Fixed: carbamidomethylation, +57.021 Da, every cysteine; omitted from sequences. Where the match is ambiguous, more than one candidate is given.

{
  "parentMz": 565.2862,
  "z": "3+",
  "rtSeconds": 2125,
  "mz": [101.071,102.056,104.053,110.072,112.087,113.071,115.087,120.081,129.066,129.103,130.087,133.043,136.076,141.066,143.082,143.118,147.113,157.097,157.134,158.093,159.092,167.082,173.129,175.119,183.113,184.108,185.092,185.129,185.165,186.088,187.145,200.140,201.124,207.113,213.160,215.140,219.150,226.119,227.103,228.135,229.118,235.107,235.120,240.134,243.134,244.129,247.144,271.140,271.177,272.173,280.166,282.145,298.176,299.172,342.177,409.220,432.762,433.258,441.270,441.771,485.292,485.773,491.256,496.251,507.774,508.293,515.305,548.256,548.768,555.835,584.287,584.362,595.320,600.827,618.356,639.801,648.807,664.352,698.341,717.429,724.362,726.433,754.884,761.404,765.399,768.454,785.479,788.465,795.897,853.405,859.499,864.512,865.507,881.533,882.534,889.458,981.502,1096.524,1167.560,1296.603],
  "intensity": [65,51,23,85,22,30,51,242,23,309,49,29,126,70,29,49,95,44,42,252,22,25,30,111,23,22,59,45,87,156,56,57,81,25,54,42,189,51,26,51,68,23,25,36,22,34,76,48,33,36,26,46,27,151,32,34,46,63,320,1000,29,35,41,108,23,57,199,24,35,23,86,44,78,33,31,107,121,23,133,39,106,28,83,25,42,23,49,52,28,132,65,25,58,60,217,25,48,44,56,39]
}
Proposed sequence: NALVEADKEEVSSFR
How sure: very strong, 99%
Molecular formula: C72H116N20O27 | Calculated mass: 1692.8319 Da | Intensity explained: 31% | Cleavages seen: 12 of 14 | Protein: Uncharacterized protein LOC116301202 (LOC116301202, A0A6P8IGY1) | Location: 298-312 | Residues the ladder does not order: N1-A2, S13-F14
Identified fragments: 102.056 E immonium | 112.087 R-NH3 immonium | 120.081 F immonium | 158.093 a2 | 175.119 y1 | 186.088 b2 | 271.177 a3 | 282.145 b3-NH3 | 299.172 b3 | 409.220 y3 | 491.256 y8 2+ | 496.251 y4 | 548.768 y9 2+ | 584.287 y10 2+ | 595.320 y5 | 639.801 y11-H2O 2+ | 648.807 y11 2+ | 698.341 y12 2+ | 724.362 y6 | 754.884 y13 2+ | 853.405 y7 | 981.502 y8 | 1096.524 y9 | 1167.560 y10 | 1296.603 y11

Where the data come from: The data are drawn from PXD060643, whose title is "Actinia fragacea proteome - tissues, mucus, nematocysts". This sample is of Actinia fragacea origin. Sample conditions: extract: SDT buffer protein extract, trypsin digest. The peptides come from proteins digested with trypsin. Spectra were recorded on Q Exactive HF using HCD fragmentation.